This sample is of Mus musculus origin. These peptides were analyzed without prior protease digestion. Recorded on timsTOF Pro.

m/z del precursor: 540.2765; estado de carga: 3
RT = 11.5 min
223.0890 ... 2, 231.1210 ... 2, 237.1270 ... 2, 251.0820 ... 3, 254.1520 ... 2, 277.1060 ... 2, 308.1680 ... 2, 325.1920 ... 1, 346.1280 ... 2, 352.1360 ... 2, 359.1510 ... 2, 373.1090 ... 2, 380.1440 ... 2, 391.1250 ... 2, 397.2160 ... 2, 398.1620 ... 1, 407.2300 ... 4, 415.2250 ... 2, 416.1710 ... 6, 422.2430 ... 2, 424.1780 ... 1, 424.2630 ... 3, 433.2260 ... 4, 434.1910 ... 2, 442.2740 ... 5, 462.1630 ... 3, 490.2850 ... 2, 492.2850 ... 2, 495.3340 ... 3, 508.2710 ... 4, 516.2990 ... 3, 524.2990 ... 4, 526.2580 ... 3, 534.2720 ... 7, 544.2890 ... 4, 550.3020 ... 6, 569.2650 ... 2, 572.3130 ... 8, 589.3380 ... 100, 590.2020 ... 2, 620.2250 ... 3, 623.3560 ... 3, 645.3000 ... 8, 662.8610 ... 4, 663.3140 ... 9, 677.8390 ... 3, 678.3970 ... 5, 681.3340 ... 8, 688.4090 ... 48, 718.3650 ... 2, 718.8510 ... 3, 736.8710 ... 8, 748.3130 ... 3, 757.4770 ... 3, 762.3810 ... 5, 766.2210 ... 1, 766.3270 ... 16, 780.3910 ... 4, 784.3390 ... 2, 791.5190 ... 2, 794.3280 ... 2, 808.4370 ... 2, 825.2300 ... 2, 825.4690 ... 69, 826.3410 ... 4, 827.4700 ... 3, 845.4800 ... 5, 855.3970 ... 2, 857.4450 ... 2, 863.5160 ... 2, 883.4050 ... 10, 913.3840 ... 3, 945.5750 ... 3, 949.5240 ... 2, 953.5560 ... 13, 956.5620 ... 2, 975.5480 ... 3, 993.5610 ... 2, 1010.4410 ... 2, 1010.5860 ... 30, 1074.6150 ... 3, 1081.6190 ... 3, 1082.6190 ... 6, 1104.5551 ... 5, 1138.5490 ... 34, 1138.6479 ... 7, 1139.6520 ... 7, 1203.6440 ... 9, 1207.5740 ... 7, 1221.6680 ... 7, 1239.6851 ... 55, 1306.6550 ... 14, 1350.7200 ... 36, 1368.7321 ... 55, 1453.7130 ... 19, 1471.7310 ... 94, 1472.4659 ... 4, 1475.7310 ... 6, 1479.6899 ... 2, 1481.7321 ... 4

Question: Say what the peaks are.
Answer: y4 (492.2850) | y5 (589.3380) | y6 (688.4090) | y7 (825.4690) | y8 (953.5560) | y9 (1010.5860) | y10 (1081.6190) | y11 (1138.6479) | y12 (1239.6851) | y13 (1368.7321) | y14 (1471.7310) | b2 (251.0820) | b8 (794.3280) | b13^2+ (677.8390) | b14 (1453.7130) | y5-NH3 (572.3130) | y7-NH3 (808.4370) | y9-NH3 (993.5610) | y12-H2O (1221.6680) | y13-H2O (1350.7200) | b9-H2O (913.3840) | b14-H2O^2+ (718.3650) | b14-NH3^2+ (718.8510) | a2 (223.0890) | a3 (352.1360) | precursor-H2O^3+ (534.2720) | int(ETGA) (359.1510) | int(CETG) (391.1250) | int(VPRA) (424.2630) | int(HVPR) (490.2850) | y11 isotope (1139.6520)

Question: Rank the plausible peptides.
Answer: FCETGAGKHVPRAVF, 99%

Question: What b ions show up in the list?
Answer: b2, b8, b13 and b14.

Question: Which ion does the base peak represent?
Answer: Peak m/z 589.3380 -> y5: the last 5 residues (PRAVF), charge 1+.

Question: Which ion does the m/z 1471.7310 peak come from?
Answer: m/z 1471.7310 is labelled y14, which refers to the last 14 residues (CETGAGKHVPRAVF), charge 1+.